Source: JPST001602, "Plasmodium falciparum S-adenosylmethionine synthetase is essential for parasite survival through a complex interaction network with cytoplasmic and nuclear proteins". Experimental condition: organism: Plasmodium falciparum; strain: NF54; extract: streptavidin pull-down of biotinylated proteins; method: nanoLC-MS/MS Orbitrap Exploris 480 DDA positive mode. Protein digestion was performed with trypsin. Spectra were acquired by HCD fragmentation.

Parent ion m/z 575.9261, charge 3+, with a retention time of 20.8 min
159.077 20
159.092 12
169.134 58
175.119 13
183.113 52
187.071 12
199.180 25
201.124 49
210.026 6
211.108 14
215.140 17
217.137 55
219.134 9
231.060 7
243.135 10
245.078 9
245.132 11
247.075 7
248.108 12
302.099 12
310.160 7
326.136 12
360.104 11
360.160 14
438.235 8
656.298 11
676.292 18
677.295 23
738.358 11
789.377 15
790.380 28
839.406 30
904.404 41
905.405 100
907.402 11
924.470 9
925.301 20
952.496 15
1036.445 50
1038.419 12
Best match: EVDADDEITYHYQK
Conf.: probable, 90%
Mods: none
Formula: C75H108N18O29
Mass error: +2.0 ppm
Cleavages seen: 5 of 13
Order taken from the database: E1-A4, D5-E7, Y10-H11, Y12-K14
Identified fragments:
a2: 201.124
b2-H2O: 211.108
b3-H2O: 326.136
y3: 438.235
y10²⁺: 656.298
y5: 738.358
y6: 839.406
y7: 952.496